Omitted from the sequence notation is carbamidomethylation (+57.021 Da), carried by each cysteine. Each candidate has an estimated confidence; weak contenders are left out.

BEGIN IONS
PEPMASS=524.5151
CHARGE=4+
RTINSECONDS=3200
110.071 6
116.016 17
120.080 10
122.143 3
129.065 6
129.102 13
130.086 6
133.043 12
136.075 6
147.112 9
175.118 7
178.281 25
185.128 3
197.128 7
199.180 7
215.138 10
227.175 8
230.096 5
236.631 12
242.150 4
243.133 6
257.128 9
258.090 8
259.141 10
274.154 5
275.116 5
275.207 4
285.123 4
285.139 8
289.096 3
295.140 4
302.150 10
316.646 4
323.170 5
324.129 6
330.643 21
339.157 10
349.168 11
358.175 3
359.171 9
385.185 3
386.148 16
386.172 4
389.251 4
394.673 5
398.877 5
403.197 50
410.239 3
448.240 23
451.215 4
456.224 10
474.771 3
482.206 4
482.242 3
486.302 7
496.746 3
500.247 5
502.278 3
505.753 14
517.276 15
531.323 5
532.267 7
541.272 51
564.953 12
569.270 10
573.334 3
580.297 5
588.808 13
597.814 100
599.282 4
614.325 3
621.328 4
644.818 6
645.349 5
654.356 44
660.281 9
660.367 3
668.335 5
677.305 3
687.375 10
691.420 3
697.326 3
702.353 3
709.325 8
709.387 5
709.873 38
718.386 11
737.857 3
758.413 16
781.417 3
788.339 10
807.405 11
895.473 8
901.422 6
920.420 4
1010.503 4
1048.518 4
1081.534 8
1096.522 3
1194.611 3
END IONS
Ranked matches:
  [Delta:H(2)C(2)]-QFTPCQLLADHANSPNKK [high]
Theoretical neutral mass: 2094.0317 Da | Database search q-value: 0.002 | Protein match: Trifunctional enzyme subunit alpha, mitochondrial (HADHA, P40939) | Neutral mass: 2094.031 Da
Marked peaks:
- imm(H), 110.071
- imm(F), 120.080
- y1-H2O+, 129.102
- y1-NH3+, 130.086
- imm(C(cam)), 133.043
- y1+, 147.112
- internal LA, 185.128
- internal LL-CO, 199.180
- internal LL, 227.175
- internal PC-CO, 230.096
- internal QL, 242.150
- internal PC, 258.090
- a2+, 274.154
- y2+, 275.207
- b2-NH3+, 285.123
- internal CQ, 289.096
- b2+, 302.150
- internal ADH, 324.129
- b3-H2O+, 385.185
- internal PCQ, 386.148
- b3-NH3+, 386.172
- y3+, 389.251
- y11+++, 398.877
- b3+, 403.197
- y8++, 448.240
- b4-H2O+, 482.242
- y4+, 486.302
- y9-H2O++, 496.746
- b4+, 500.247
- y9++, 505.753
- y10-H2O++, 532.267
- y10++, 541.272
- y15+++, 564.953
- y5+, 573.334
- y11-H2O++, 588.808
- y11++, 597.814
- y12-H2O++, 645.349
- y12++, 654.356
- b5+, 660.281
- y6+, 687.375
- y13-NH3++, 709.873
- y13++, 718.386
- y7+, 758.413
- b6+, 788.339
- y8+, 895.473
- b7+, 901.422
- y9+, 1010.503
- y10+, 1081.534
- y11+, 1194.611

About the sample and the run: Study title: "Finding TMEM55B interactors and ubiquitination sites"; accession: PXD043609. The sample material stems from Homo sapiens. Recorded for this sample: strain: U2OS; material: cells; genotype: overexpression of TMEM55B-GFP; extract: GFP immunoprecipitation, gel bands. Proteolytic enzyme: trypsin. Fragmentation was carried out by HCD, with Orbitrap Fusion Lumos as the instrument.